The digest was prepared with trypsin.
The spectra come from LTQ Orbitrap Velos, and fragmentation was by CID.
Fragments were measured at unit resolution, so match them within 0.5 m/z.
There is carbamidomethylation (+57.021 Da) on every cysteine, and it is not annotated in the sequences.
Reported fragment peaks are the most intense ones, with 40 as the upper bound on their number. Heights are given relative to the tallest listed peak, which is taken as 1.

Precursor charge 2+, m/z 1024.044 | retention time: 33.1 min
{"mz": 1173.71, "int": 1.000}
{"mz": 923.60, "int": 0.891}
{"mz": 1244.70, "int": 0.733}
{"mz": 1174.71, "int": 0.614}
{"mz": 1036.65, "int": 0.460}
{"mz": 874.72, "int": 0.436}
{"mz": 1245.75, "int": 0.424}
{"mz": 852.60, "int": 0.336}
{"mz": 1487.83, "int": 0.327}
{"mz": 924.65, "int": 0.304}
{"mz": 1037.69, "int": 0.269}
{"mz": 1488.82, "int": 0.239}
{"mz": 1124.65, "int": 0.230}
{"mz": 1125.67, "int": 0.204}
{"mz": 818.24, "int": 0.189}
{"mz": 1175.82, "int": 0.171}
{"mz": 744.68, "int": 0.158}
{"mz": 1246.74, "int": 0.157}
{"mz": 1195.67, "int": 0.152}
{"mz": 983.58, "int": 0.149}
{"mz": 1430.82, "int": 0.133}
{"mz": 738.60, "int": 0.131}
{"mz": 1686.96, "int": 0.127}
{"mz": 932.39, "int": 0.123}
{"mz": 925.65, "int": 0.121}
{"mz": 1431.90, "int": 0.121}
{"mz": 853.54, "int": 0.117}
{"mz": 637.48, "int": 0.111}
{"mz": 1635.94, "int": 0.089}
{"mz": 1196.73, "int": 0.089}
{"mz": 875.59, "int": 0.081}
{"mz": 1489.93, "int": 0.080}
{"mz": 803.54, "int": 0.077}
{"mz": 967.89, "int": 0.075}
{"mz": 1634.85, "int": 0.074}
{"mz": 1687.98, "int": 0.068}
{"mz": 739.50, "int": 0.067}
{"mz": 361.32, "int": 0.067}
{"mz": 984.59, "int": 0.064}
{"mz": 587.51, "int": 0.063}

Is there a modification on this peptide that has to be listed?
No, nothing to report.

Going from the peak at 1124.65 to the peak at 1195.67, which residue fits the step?
The residue mass of alanine (A) is 71.04, which matches the gap of 71.02.

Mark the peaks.
1173.71 [y10], 923.60 [y8], 1244.70 [y11], 1174.71 [y10 iso1], 1036.65 [y9], 874.72 [y15^2], 1245.75 [y11 iso1], 852.60 [y7], 1487.83 [y13], 924.65 [y8 iso1], 1037.69 [y9 iso1], 1488.82 [y13 iso1], 1124.65 [b10], 1125.67 [b10 iso1], 818.24 [y14^2], 744.68 [y13^2], 1195.67 [b11], 983.58 [a9], 1430.82 [y12], 738.60 [y6], 1686.96 [b15], 932.39 [y16^2], 1431.90 [y12 iso1], 853.54 [y7 iso1], 637.48 [y5], 1635.94 [y14 iso1], 1196.73 [b11 iso1], 803.54 [b7], 967.89 [y17^2], 1634.85 [y14], 1687.98 [b15 iso1], 739.50 [y6 iso1], 361.32 [y3], 587.51 [y10^2]

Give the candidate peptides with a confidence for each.
1) LADLFGWAHLANTYISVR	99%

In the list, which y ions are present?
y3, y5, y6, y7, y8, y9, y10, y11, y12, y13, y14, y15, y16 and y17.

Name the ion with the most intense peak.
The peak at m/z 1173.71 is the ion y10, which here means the last 10 residues (HLANTYISVR), charge 1+.

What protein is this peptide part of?
Gamma-adducin (Add3, Q9QYB5), residues 147 to 164.